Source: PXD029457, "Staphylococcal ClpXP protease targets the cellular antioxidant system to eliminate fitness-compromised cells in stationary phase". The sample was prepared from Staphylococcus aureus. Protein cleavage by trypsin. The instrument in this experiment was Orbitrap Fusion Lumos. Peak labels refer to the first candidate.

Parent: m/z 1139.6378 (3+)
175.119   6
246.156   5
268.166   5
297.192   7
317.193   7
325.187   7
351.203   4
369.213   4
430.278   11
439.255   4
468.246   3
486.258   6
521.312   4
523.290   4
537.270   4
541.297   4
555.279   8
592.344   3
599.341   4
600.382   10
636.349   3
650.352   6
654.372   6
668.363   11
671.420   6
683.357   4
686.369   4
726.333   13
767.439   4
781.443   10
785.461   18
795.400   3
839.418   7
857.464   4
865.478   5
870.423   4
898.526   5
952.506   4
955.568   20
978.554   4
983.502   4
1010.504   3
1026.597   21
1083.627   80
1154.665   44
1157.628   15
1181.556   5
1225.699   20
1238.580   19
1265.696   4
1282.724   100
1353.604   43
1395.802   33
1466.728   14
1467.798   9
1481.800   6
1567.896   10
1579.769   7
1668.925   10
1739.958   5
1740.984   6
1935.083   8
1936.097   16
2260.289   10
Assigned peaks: 175.119 is y(1), 246.156 is y(2), 268.166 is int(GIP), 317.193 is y(3), 325.187 is int(PGGI), 369.213 is int(PVAT), 430.278 is y(4), 468.246 is b(5)-H2O, 486.258 is b(5), 521.312 is int(PGGIPV), 541.297 is int(PVATTA), 599.341 is b(6), 600.382 is y(6), 668.363 is b(7)-H2O, 671.420 is y(7), 686.369 is b(7), 781.443 is b(8)-H2O, 785.461 is y(8), 898.526 is b(9), 955.568 is y(9), 1026.597 is b(10), 1083.627 is y(11), 1154.665 is y(12), 1157.628 is b(11), 1225.699 is y(13), 1265.696 is y(14)-NH3, 1282.724 is y(14), 1395.802 is y(15), 1481.800 is b(15), 1567.896 is y(17), 1668.925 is y(18), 1739.958 is y(19), 1936.097 is y(21), 2260.289 is y(25)
Leading candidate: GLDSLLSIVQMPGGIPVATTAIGAAGAK(ac)NAGILAAR
Est. probability: 0.45
Could also be: GIDSLLSIVQMPGGIPVATTAIGAAGAK(ac)NAGILAAR (confidence 0.45)